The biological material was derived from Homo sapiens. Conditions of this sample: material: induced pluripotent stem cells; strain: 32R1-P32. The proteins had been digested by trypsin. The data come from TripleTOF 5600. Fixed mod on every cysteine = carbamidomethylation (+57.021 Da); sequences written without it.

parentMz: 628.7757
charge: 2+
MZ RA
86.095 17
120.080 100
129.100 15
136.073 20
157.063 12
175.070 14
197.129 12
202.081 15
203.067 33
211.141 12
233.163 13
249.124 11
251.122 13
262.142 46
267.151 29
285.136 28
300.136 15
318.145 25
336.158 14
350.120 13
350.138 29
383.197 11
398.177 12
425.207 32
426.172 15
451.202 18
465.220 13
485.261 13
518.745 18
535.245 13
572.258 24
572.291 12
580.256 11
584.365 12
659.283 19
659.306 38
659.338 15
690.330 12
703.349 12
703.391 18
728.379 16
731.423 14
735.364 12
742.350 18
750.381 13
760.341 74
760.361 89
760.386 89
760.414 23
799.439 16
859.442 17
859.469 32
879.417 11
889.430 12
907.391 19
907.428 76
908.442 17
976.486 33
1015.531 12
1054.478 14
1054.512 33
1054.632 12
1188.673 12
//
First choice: SDFFTSFYDK [firm]
PTMs: none | Theoretical neutral mass: 1255.5397 Da | Explained intensity: 40% | Bonds covered: 6 of 9 | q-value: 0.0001 | Source protein: Poly(A) polymerase alpha (PAPOLA, P51003) | Organism: Homo sapiens | Measured neutral mass: 1255.537 Da | Residues whose order the peaks leave open: S1-D2, S6-F7, D9-K10
Assignments:
120.080 → immonium F
760.361 → y6
907.428 → y7
262.142 → y2
659.306 → y5
1054.512 → y8
203.067 → b2
425.207 → y3
350.138 → b3
518.745 → y8-H2O²⁺
742.350 → y6-H2O
426.172 → FYD internal
336.158 → FTS internal
175.070 → a2
889.430 → y7-H2O
398.177 → SFY internal
580.256 → b5-H2O